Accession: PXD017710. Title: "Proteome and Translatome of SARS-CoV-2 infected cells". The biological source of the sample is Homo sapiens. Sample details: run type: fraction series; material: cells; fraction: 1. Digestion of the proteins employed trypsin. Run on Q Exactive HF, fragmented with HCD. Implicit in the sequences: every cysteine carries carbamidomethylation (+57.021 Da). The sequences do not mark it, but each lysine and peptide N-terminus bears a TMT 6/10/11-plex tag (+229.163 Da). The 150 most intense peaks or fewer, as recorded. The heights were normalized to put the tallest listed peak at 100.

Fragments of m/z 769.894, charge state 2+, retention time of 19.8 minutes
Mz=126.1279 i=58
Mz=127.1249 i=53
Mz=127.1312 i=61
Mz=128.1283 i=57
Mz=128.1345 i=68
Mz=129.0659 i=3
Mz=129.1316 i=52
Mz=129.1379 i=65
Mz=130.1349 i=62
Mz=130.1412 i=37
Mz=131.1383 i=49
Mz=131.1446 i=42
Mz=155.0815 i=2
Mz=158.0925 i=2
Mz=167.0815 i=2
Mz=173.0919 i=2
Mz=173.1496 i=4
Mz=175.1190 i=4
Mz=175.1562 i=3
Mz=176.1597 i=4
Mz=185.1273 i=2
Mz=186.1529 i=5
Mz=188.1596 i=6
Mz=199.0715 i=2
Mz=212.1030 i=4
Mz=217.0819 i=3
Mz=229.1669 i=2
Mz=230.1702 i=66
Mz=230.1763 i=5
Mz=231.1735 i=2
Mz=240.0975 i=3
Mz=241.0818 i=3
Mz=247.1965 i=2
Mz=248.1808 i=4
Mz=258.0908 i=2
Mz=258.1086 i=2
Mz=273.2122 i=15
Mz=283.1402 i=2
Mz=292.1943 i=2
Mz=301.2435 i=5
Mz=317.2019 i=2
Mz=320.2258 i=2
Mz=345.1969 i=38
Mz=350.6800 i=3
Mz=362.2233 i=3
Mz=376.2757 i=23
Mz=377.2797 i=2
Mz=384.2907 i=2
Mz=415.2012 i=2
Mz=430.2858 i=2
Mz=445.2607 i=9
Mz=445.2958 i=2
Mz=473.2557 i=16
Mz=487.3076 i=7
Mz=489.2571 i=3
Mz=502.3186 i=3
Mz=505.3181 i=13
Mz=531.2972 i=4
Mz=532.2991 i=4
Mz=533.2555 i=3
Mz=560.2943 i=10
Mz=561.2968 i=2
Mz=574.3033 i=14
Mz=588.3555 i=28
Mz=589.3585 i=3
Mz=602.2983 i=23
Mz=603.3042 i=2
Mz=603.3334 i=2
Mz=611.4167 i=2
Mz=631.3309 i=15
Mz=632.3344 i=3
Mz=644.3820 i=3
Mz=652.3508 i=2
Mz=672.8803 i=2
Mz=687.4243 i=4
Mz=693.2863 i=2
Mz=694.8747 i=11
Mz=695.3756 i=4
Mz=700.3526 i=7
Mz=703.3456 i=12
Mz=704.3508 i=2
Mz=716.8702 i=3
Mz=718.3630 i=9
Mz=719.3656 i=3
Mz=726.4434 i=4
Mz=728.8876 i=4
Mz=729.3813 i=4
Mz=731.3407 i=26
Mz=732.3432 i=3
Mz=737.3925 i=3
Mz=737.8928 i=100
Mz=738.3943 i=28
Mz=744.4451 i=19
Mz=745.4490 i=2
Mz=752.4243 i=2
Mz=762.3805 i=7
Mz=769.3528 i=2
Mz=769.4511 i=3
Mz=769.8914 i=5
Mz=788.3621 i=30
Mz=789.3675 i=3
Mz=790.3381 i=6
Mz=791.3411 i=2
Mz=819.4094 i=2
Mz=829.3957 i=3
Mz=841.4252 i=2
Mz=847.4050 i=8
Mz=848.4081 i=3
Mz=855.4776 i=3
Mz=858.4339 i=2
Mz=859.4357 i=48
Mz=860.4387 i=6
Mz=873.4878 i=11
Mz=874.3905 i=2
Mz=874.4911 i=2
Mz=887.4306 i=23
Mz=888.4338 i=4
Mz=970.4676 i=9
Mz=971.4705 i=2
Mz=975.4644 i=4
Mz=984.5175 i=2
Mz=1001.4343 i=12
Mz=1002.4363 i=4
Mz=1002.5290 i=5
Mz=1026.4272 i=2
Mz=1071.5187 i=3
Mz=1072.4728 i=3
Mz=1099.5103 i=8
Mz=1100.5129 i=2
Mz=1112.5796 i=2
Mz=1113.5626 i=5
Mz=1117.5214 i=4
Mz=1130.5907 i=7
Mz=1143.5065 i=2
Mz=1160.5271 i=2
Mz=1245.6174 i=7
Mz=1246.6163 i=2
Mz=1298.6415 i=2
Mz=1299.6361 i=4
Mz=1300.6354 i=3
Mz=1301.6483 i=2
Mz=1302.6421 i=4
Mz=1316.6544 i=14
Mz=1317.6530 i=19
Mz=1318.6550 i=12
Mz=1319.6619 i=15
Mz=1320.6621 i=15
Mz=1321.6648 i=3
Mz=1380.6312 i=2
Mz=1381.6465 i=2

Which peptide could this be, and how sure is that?
1) DQEEGVM(+15.99)EK, probability 0.99

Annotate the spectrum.
376.2757 y1; 505.3181 y2; 652.3508 y3; 345.1969 b1; 473.2557 b2; 602.2983 b3; 731.3407 b4; 788.3621 b5; 887.4306 b6; 487.3076 y2-H2O; 588.3555 y3-CH4SO; 687.4243 y4-CH4SO; 744.4451 y5-CH4SO; 873.4878 y6-CH4SO; 1002.5290 y7-CH4SO; 1130.5907 y8-CH4SO; 970.4676 b7-CH4SO; 1099.5103 b8-CH4SO; 317.2019 a1; 445.2607 a2; 574.3033 a3; 703.3456 a4; 859.4357 a6; 737.8928 precursor-CH4SO++; 769.8914 precursor++; 230.1702 tag ion; 126.1279 reporter ion; 127.1249 reporter ion; 127.1312 reporter ion; 128.1283 reporter ion; 128.1345 reporter ion; 129.1316 reporter ion; 129.1379 reporter ion; 130.1349 reporter ion; 130.1412 reporter ion; 131.1383 reporter ion; 131.1446 reporter ion; 231.1735 tag ion isotope; 377.2797 y1 isotope; 589.3585 y3-CH4SO isotope; 603.3042 b3 isotope; 704.3508 a4 isotope; 732.3432 b4 isotope; 738.3943 precursor-CH4SO++ isotope; 745.4490 y5-CH4SO isotope; 789.3675 b5 isotope; 860.4387 a6 isotope; 874.4911 y6-CH4SO isotope; 888.4338 b6 isotope; 971.4705 b7-CH4SO isotope; 1100.5129 b8-CH4SO isotope

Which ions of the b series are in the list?
b1, b2, b3, b4, b5 and b6.

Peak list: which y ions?
y1, y2 and y3.